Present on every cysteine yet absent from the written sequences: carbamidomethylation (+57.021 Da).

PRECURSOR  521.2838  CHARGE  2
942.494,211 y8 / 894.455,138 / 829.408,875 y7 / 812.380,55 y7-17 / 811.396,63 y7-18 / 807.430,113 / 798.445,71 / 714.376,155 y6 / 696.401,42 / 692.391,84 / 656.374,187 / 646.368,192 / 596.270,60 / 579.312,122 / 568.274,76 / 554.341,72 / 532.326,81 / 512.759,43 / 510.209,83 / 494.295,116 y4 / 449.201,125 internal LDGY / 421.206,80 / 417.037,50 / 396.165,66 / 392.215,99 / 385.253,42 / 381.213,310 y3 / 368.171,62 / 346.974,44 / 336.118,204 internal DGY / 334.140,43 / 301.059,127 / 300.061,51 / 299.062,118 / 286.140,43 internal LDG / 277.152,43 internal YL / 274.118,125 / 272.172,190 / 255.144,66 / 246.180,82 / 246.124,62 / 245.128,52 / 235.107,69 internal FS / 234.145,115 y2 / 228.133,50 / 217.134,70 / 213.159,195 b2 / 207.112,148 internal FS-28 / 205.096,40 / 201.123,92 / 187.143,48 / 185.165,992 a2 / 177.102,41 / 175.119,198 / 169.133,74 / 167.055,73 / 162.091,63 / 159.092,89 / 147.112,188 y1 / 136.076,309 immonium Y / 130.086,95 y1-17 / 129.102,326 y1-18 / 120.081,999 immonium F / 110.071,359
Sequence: VLDGYLFSK 0.99
PTMs: none
Monoisotopic mass: 1040.5542 Da
Precursor mass error: -1.2 ppm
Explained intensity: 59%
Bonds covered: 7 of 8
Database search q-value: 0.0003
Protein match: Sucrase-isomaltase, intestinal (Mgam, A0A571BF69)
Residues: 532-540
Measured neutral mass: 1040.553 Da

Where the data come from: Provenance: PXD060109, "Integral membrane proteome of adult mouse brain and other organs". Organism(s): Mus musculus. Sample details: genotype: wild type; material: intestine; extract: integral membrane fraction (carbonate-extracted); time: adult. Proteolytic enzyme: trypsin.